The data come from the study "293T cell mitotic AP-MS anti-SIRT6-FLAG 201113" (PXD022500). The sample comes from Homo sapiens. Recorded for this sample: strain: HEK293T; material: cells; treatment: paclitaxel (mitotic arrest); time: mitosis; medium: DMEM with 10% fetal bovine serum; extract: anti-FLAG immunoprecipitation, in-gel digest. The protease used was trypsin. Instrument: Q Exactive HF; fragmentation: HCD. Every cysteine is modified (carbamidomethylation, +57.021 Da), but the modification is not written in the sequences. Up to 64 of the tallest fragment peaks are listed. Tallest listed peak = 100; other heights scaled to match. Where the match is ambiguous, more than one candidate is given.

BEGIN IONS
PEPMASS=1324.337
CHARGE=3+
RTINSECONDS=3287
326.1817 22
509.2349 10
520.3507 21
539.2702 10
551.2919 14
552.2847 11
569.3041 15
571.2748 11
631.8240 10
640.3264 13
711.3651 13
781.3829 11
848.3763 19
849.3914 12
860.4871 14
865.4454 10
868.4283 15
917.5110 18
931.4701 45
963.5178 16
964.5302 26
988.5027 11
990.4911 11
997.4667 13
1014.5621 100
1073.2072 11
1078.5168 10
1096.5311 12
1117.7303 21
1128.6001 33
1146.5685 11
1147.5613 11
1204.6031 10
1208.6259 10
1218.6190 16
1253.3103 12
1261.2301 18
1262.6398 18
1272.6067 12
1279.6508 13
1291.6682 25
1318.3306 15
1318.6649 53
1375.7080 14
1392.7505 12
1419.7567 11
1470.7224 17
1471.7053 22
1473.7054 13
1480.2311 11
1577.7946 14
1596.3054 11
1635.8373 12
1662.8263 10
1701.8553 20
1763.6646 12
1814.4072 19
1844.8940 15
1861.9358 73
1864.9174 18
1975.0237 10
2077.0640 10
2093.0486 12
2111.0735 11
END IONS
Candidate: QSKPQPDAATALAITADSETLPESEKYNPGPQDFLLK 90%
PTMs: none
Monoisotopic mass: 3969.9848 Da
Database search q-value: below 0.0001
From protein: DNA repair endonuclease XPF (ERCC4, Q92889)
Residues: 818-854
Organism: Homo sapiens
Measured neutral mass: 3969.989 Da
Fragment matches: y4 = 520.3507 | y7 = 860.4871 | y8 = 917.5110 | y9 = 1014.5621 | y10 = 1128.6001 | y11 = 1291.6682 | y12 = 1419.7567 | y14 = 1635.8373 | y16 = 1861.9358 | y16++ = 931.4701 | y17 = 1975.0237 | y20++ = 1146.5685 | y32++ = 1701.8553 | y34++ = 1814.4072 | b5 = 569.3041 | b7 = 781.3829 | b12 = 1208.6259 | b13 = 1279.6508 | b14 = 1392.7505 | y16-NH3 = 1844.8940 | b3-H2O = 326.1817 | b5-H2O = 551.2919 | b5-NH3 = 552.2847 | b11-NH3 = 1078.5168 | b11-H2O++ = 539.2702 | b13-NH3 = 1262.6398 | b13-NH3++ = 631.8240 | b14-NH3 = 1375.7080 | b17-NH3 = 1662.8263 | b20-NH3++ = 990.4911 | b21-NH3 = 2093.0486 | b28-NH3++ = 1470.7224 | prec-H2O+++ = 1318.3306 | prec-NH3+++ = 1318.6649 | internal PQPDA = 509.2349 | internal PESEK = 571.2748